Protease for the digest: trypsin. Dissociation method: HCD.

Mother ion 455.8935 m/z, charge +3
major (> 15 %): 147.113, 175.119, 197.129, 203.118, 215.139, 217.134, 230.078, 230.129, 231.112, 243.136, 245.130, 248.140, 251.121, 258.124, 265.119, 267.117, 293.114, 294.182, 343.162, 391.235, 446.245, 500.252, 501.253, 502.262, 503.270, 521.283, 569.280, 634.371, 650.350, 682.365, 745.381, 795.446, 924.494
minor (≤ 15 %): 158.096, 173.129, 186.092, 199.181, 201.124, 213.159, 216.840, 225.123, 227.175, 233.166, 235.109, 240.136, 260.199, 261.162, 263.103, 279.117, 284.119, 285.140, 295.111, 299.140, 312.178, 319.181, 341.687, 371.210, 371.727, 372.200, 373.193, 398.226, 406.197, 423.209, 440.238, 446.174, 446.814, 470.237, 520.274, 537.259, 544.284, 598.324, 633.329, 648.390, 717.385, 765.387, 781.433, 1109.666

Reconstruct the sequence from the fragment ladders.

The precursor has m/z 455.8935 and charge 3+, which gives a neutral mass of 1364.659 Da.

Reading the y ions from the C-terminus, with water plus a proton (19.018) as the start:
y1 175.119: +156.101 = R
y2 312.178: +137.059 = H
y3 440.238: +128.060 = Q
y4 569.280: +129.042 = E
y5 682.365: +113.085 = L/I
y6 795.446: +113.081 = L/I
y7 924.494: +129.048 = E
What is left from the last y ion to MH+: 441.17 = a gap that this step does not resolve

From these steps alone: (441.17 Da)ELLEQHR. Leu and Ile weigh the same, so both are written L.

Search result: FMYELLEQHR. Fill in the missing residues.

- FMY: calculated 441.172, observed 441.17
The peptide's calculated mass is 1364.655 Da.

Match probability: 0.99
Peaks accounted for: 251.121 = a2, 682.365 = y5, 795.446 = y6, 569.280 = y4, 175.119 = y1, 924.494 = y7, 440.238 = y3, 312.178 = y2, 544.284 = y8²⁺, 341.687 = y5²⁺, 398.226 = y6²⁺, 279.117 = b2, 423.209 = y3-NH3, 285.140 = y4²⁺